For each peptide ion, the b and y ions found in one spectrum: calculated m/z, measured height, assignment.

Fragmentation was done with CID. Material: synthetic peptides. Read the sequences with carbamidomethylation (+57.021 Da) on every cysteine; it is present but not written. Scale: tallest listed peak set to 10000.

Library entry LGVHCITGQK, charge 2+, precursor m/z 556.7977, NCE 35
270.181 / 200 "b3"
275.171 / 100 "y2"
332.193 / 1000 "y3"
407.240 / 1700 "b4"
422.211 / 10000 "y7^2"
433.241 / 1700 "y4"
471.745 / 3101 "y8^2"
483.745 / 300 "b9^2"
500.256 / 3999 "y9^2"
546.325 / 1200 "y5"
567.271 / 600 "b5"
680.355 / 1400 "b6"
706.355 / 6001 "y6"
781.403 / 1100 "b7"
838.424 / 500 "b8"
843.414 / 3701 "y7"
942.483 / 200 "y8"
966.483 / 1801 "b9"
999.504 / 200 "y9"

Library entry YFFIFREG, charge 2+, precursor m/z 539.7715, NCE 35
205.082 / 100 "y2"
311.139 / 4399 "b2"
361.183 / 900 "y3"
384.706 / 400 "y6^2"
437.734 / 200 "b6^2"
458.207 / 3301 "b3"
502.255 / 1000 "b7^2"
508.251 / 4399 "y4"
571.292 / 1200 "b4"
621.336 / 3201 "y5"
718.360 / 500 "b5"
768.404 / 10000 "y6"
874.461 / 800 "b6"
915.472 / 200 "y7"

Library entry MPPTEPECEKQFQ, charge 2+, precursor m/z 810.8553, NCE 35
294.145 / 1300 "y2"
420.189 / 200 "y6^2"
422.203 / 500 "y3"
427.201 / 500 "b4"
484.711 / 400 "y7^2"
550.298 / 2200 "y4"
556.244 / 6099 "b5"
600.257 / 300 "b10^2"
648.282 / 700 "y10^2"
653.296 / 800 "b6"
664.286 / 800 "b11^2"
679.341 / 1801 "y5"
696.809 / 6401 "y11^2"
737.821 / 2000 "b12^2"
745.335 / 10000 "y12^2"
782.339 / 600 "b7"
839.372 / 800 "y6"
942.370 / 500 "b8"
1065.467 / 8501 "y8"
1071.412 / 300 "b9"
1194.510 / 1600 "y9"
1199.507 / 800 "b10"
1295.557 / 900 "y10"
1327.566 / 200 "b11"
1392.610 / 3601 "y11"
1474.634 / 1000 "b12"

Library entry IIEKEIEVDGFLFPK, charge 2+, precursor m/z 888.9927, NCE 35
356.218 / 800 "b3"
391.234 / 2700 "y3"
484.313 / 1200 "b4"
504.318 / 1000 "y4"
613.356 / 3999 "b5"
637.337 / 200 "b11^2"
651.386 / 900 "y5"
693.879 / 100 "b12^2"
708.408 / 10000 "y6"
711.387 / 5498 "y12^2"
726.440 / 3999 "b6"
767.414 / 2600 "b13^2"
775.909 / 5801 "y13^2"
823.435 / 6099 "y7"
832.451 / 1400 "y14^2"
855.482 / 3401 "b7"
922.503 / 5698 "y8"
954.551 / 3101 "b8"
1051.546 / 9600 "y9"
1069.578 / 5200 "b9"
1126.599 / 600 "b10"
1164.630 / 8701 "y10"
1273.667 / 1300 "b11"
1293.672 / 8101 "y11"
1386.751 / 3301 "b12"
1421.767 / 1100 "y12"
1533.820 / 6401 "b13"
1550.810 / 1200 "y13"

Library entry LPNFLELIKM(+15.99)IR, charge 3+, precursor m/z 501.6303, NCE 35
211.144 / 364 "b2"
395.254 / 546 "y6^2"
435.238 / 182 "y3"
459.776 / 364 "y7^2"
516.318 / 909 "y8^2"
563.333 / 364 "y4"
589.852 / 1455 "y9^2"
646.873 / 6732 "y10^2"
695.400 / 10000 "y11^2"
714.382 / 182 "b6"

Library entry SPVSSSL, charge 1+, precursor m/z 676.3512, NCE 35
219.134 / 909 "y2"
284.160 / 10000 "b3"
306.166 / 545 "y3"
371.193 / 9819 "b4"
393.198 / 3455 "y4"
458.225 / 6909 "b5"
492.266 / 3091 "y5"
545.257 / 9272 "b6"
589.319 / 1455 "y6"

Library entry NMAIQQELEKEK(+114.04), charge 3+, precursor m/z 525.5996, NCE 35
246.091 / 1899 "b2"
259.650 / 100 "y3^2"
261.156 / 600 "y1"
317.128 / 1400 "b3"
380.714 / 500 "y5^2"
390.198 / 200 "y2"
430.212 / 800 "b4"
445.235 / 200 "y6^2"
509.264 / 700 "y7^2"
518.293 / 500 "y3"
558.270 / 300 "b5"
573.293 / 1899 "y8^2"
593.300 / 100 "b10^2"
629.836 / 3000 "y9^2"
647.336 / 1500 "y4"
657.822 / 600 "b11^2"
665.354 / 10000 "y10^2"
686.329 / 200 "b6"
730.874 / 800 "y11^2"
760.420 / 1100 "y5"
815.372 / 700 "b7"
889.463 / 200 "y6"

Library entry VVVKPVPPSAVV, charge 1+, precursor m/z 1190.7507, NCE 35
472.277 / 100 "y5"
523.360 / 200 "b5"
569.329 / 10000 "y6"
622.429 / 1700 "b6"
719.481 / 200 "b7"
765.451 / 2200 "y8"
893.545 / 2900 "y9"
903.566 / 300 "b9"
974.603 / 1000 "b10"
992.614 / 700 "y10"
1073.672 / 1899 "b11"
1091.682 / 300 "y11"

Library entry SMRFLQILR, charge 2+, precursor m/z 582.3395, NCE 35
175.119 / 3135 "y1"
219.080 / 746 "b2"
261.628 / 298 "b4^2"
288.203 / 1343 "y2"
318.170 / 448 "b5^2"
375.181 / 2537 "b3"
382.200 / 597 "b6^2"
401.287 / 1791 "y3"
438.742 / 895 "b7^2"
473.303 / 2239 "y7^2"
495.284 / 597 "b8^2"
522.249 / 1343 "b4"
529.346 / 4031 "y4"
538.823 / 1045 "y8^2"
635.333 / 1493 "b5"
642.430 / 4329 "y5"
763.392 / 4180 "b6"
789.498 / 9702 "y6"
876.476 / 5820 "b7"
945.599 / 298 "y7"
989.560 / 10000 "b8"

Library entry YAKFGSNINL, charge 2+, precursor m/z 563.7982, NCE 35
235.108 / 1801 "b2"
246.145 / 3000 "y2"
284.150 / 400 "b5^2"
359.229 / 500 "y3"
363.203 / 1400 "b3"
384.687 / 100 "b7^2"
441.229 / 1500 "b8^2"
446.748 / 200 "y8^2"
473.272 / 400 "y4"
482.267 / 400 "y9^2"
498.251 / 10000 "b9^2"
510.271 / 1300 "b4"
617.325 / 500 "y6"
654.325 / 700 "b6"
764.394 / 2700 "y7"
768.367 / 1200 "b7"
881.452 / 7500 "b8"
892.489 / 4500 "y8"
963.526 / 600 "y9"
995.495 / 1100 "b9"

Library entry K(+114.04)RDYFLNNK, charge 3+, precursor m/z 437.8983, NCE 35
147.113 / 100 "y1"
244.645 / 1000 "y4^2"
257.640 / 100 "b3^2"
261.156 / 300 "y2"
318.179 / 1801 "y5^2"
339.172 / 2100 "b4^2"
375.199 / 3601 "y3"
399.246 / 4399 "b2"
399.711 / 10000 "y6^2"
412.706 / 7700 "b5^2"
469.248 / 2600 "b6^2"
488.283 / 7202 "y4"
514.273 / 300 "b3"
526.270 / 300 "b7^2"
535.275 / 200 "y8^2"
583.291 / 400 "b8^2"
635.351 / 2000 "y5"
677.337 / 800 "b4"
798.414 / 100 "y6"
824.405 / 400 "b5"

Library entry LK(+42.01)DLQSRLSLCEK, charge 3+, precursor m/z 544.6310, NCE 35
284.197 / 700 "b2"
399.224 / 300 "b3"
442.253 / 100 "b7^2"
496.763 / 300 "y8^2"
560.793 / 400 "y9^2"
617.335 / 600 "y10^2"
636.302 / 100 "y5"
674.848 / 10000 "y11^2"
759.901 / 1300 "y12^2"